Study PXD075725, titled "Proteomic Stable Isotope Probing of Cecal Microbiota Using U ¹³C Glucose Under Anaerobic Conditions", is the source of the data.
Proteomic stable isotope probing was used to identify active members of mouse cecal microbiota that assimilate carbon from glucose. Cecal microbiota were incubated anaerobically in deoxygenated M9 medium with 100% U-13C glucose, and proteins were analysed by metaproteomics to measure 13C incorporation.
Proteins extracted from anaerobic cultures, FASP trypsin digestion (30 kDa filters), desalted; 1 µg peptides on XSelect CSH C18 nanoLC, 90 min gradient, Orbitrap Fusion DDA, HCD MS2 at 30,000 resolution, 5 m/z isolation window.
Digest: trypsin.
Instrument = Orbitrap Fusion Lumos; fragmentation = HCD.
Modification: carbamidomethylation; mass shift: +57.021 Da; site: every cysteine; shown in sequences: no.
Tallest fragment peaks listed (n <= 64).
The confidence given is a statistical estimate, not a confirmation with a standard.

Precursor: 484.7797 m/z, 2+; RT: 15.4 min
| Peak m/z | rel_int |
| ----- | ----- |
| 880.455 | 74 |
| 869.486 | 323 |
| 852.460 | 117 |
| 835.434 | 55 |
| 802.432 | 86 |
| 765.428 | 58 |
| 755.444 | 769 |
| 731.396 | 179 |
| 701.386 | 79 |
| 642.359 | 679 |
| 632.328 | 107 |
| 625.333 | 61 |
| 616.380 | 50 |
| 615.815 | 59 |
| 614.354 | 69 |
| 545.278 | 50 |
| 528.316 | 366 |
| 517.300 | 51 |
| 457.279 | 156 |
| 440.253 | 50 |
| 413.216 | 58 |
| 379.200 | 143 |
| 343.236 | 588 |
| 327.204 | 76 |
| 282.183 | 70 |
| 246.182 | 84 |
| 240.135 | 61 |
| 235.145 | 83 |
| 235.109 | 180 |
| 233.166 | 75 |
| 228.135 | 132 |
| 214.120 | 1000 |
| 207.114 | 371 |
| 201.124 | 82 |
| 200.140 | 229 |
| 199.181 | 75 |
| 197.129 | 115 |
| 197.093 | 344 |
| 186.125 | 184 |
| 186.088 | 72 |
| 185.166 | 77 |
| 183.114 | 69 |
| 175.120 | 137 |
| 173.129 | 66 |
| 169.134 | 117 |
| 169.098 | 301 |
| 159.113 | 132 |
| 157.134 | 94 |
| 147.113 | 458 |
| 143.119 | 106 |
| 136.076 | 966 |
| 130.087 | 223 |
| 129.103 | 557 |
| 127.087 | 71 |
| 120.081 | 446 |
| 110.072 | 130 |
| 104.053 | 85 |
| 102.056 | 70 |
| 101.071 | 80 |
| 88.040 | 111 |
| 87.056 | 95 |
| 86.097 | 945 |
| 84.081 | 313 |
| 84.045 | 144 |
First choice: VNLNANPVK (0.99)
Molecular formula: C42H73N13O13; Matched intensity: 61%; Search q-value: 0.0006; Precursor neutral mass: 967.545 Da
Explained peaks: 84.08 = immonium K-NH3; 86.10 = immonium L/I; 87.06 = immonium N; 129.10 = y1-H2O; 130.09 = y1-NH3; 147.11 = y1; 169.13 = internal-PV-CO; 186.09 = internal-NA; 186.13 = a2; 197.09 = b2-NH3; 197.13 = internal-PV; 200.14 = internal-NL-CO; 214.12 = b2; 228.14 = internal-NL; 246.18 = y2; 327.20 = b3; 343.24 = y3; 413.22 = internal-NLNA; 440.25 = y4-NH3; 457.28 = y4; 528.32 = y5; 625.33 = y6-NH3; 642.36 = y6; 755.44 = y7; 852.46 = y8-NH3; 869.49 = y8
Likely also present: YAVDEAAVK, 2+, precursor 483.25. Ions: 235.11 = b2; 517.30 = y5; 632.33 = y6; 731.40 = y7; 802.43 = y8